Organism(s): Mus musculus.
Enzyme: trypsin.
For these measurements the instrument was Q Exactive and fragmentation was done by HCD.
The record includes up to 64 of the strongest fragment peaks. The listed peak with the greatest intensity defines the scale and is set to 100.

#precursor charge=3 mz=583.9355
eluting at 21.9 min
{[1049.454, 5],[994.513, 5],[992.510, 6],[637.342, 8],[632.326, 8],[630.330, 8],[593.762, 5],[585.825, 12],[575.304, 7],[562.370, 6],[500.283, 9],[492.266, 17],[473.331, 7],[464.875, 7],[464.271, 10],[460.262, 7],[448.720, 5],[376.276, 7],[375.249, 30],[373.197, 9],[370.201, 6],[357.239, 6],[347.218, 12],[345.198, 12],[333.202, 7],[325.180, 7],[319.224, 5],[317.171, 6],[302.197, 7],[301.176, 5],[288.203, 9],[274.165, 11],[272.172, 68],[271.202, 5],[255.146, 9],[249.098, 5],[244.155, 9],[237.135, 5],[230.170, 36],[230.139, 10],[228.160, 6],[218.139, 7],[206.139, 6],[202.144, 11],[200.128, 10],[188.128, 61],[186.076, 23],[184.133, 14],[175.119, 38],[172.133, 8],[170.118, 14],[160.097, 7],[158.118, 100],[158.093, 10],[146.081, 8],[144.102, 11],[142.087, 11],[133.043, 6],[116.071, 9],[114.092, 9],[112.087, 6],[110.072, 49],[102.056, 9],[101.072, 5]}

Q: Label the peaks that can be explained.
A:
  175.119 y1 +R
  272.172 y2 +P
  500.283 y4 +VE
  637.342 y5 +H
  345.198 b1 +(+229.16)-D
  492.266 b2 +F
  158.093 y1-NH3
  255.146 y2-NH3
  575.304 b3-CH4SO
  632.326 b4-CH4SO
  1049.454 b7-CH4SO
  464.271 a2
  101.072 imm Q
  102.056 imm E
  110.072 imm H
  112.087 imm R-NH3
  133.043 imm C(cam)
  230.170 cleaved tag

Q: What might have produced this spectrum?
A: (+229.16)-DFM(+15.99)GC(+57.02)QEHVEPR
Confidence: 99%

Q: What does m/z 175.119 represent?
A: The annotation at m/z 175.119 is y1, which stands for the last residue (R), charge 1+.

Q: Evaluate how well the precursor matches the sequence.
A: From the calculated m/z, 583.9344, an error of +1.9 ppm follows.

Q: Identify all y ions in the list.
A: y1, y2, y4 and y5.